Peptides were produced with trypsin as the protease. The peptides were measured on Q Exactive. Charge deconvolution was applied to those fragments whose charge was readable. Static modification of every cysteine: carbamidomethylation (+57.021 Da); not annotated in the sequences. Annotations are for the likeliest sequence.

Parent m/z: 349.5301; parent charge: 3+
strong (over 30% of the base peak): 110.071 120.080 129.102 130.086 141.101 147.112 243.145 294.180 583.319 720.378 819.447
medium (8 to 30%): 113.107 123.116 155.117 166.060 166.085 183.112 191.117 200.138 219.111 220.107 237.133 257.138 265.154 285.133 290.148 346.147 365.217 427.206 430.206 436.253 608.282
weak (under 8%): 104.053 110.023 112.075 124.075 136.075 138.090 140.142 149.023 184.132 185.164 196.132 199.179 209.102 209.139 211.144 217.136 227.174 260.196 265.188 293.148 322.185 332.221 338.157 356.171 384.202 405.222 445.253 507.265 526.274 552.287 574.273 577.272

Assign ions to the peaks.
{"147.112": "y1 +K", "294.180": "y2 +F", "365.217": "y3 +A", "183.112": "y3^2", "436.253": "y4 +A", "583.319": "y5 +F", "720.378": "y6 +H", "819.447": "y7 +V", "129.102": "y1-H2O", "130.086": "y1-NH3", "200.138": "a2", "191.117": "int. FA-CO", "209.139": "int. VH-CO", "219.111": "int. FA", "237.133": "int. VH", "257.138": "int. HF-CO", "285.133": "int. HF", "290.148": "int. FAA", "356.171": "int. HFA", "384.202": "int. VHF", "427.206": "int. HFAA", "110.071": "H immonium", "120.080": "F immonium"}

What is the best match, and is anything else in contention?
NLVHFAAFK (confidence 99%)

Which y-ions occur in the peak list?
y1, y2, y3, y4, y5, y6 and y7.

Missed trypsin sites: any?
Zero.

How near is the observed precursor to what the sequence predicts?
The mass error is -2.3 ppm, as the calculated m/z is 349.5309.

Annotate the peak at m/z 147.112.
Identity of m/z 147.112: y1 - the last residue (K), charge 1+.